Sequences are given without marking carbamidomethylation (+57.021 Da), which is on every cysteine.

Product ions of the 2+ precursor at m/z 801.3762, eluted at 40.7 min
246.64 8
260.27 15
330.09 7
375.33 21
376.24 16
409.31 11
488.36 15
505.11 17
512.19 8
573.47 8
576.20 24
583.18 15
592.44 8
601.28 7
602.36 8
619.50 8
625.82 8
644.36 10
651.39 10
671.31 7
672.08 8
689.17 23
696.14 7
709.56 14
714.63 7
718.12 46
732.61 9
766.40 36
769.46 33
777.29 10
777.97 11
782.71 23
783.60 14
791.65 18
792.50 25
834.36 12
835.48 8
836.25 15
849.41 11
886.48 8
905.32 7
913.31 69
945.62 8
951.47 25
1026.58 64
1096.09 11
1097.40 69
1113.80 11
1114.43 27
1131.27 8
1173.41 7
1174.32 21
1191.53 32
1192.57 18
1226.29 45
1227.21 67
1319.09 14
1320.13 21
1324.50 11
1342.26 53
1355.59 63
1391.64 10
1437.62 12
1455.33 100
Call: M[Oxidation]VEEAIM[Oxidation]DYLDIK - high
PTMs: oxidation on M1 and oxidation on M7
Monoisotopic mass: 1600.7364 Da
Precursor mass error: +0.9 ppm
Bonds covered: 11 of 12
Protein's organism: Acetobacterium wieringae
Residues the ladder does not order: M1-V2
Assigned peaks: 260.27 is y2+; 375.33 is y3+; 488.36 is y4+; 505.11 is b4+; 576.20 is b5+; 651.39 is y5+; 671.31 is b6-H2O+; 689.17 is b6+; 766.40 is y6+; 792.50 is prec-H2O++; 836.25 is b7+; 913.31 is y7+; 951.47 is b8+; 1026.58 is y8+; 1097.40 is y9+; 1114.43 is b9+; 1226.29 is y10+; 1324.50 is b11-H2O+; 1342.26 is b11+; 1355.59 is y11+; 1437.62 is b12-H2O+ or y12-NH3+; 1455.33 is b12+

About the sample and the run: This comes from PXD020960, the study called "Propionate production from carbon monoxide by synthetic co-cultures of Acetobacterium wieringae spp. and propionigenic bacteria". The study's record names Acetobacterium wieringae and Anaerotignum neopropionicum DSM 3847. Cell pellets lysed in SDS buffer with sonication; 60 µg protein run shortly on SDS-PAGE, lane cut into four slices, reduced, alkylated, in-gel trypsin digested, C18 cleanup; nanoLC C18 reversed phase, LTQ-Orbitrap XL positive mode, data-dependent CID MS/MS, label-free quantitation. Sample details: strain: Acetobacterium wieringae strain JM + Anaerotignum neopropionicum DSM 3847; material: cell pellet; treatment: carbon monoxide with 20 mM acetate; medium: basal medium with 1 mM formate, 0.1 g/L yeast extract, 20 mM acetate, CO/N2/CO2 (50:30:20) headspace; time: day 15; extract: SDS lysate, in-gel trypsin digest; fraction: gel slice 3. The sample was digested using trypsin. Fragmentation used: CID. Fragment tolerance: 0.5 m/z.